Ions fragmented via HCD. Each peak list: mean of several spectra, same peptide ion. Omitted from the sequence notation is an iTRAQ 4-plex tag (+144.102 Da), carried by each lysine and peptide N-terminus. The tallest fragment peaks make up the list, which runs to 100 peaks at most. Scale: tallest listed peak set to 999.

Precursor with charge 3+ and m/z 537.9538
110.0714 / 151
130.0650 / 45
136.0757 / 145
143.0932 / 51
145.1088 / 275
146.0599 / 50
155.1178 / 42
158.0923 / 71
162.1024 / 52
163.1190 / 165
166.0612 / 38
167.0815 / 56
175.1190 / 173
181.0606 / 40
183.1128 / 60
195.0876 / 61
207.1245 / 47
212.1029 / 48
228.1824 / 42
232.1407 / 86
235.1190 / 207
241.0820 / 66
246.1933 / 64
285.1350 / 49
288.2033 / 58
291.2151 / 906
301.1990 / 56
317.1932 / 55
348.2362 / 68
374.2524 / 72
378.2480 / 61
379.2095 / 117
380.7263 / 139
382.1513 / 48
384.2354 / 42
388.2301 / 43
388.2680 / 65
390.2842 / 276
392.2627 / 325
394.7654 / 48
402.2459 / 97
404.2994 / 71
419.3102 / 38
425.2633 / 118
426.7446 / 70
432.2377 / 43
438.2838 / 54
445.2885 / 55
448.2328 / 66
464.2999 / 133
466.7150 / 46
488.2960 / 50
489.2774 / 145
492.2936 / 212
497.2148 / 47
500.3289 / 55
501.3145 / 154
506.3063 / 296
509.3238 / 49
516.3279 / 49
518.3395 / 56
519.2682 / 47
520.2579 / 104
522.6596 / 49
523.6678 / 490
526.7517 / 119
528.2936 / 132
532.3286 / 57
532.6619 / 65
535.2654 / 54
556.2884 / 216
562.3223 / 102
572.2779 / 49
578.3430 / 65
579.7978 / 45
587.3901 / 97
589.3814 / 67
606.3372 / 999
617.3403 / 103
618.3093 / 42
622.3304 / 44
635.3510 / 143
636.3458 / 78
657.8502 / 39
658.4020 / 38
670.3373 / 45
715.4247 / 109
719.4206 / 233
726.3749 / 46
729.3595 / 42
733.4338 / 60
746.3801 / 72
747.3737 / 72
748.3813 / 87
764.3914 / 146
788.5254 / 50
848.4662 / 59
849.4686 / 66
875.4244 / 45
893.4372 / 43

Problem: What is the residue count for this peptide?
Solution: A total of 11 residues.

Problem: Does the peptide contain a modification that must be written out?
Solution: No modification to report.

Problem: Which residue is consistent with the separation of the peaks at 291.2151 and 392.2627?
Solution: Observed 101.0476, residue mass 101.0477, matched to threonine (T).

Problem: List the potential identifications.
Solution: SFINIEEENTK, 0.99

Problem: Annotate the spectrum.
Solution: whole tag 145.1088 | b1 232.1407 | y1 291.2151 | y2-H2O 374.2524 | b2 379.2095 | y2 392.2627 | a3 464.2999 | y3-H2O 488.2960 | y3-NH3 489.2774 | b3 492.2936 | y3 506.3063 | a4 578.3430 | b4 606.3372 | y4-H2O 617.3403 | y4 635.3510 | y4 13C 636.3458 | b5 719.4206 | y5-H2O 746.3801 | y5 764.3914 | b6 848.4662 | y6-H2O 875.4244 | y6 893.4372

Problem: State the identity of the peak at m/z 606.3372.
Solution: At m/z 606.3372: b4, corresponding to the first 4 residues (SFIN), charge 1+.

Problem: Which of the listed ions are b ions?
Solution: b1, b2, b3, b4, b5 and b6.

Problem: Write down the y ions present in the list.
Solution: y1, y2, y3, y4, y5 and y6.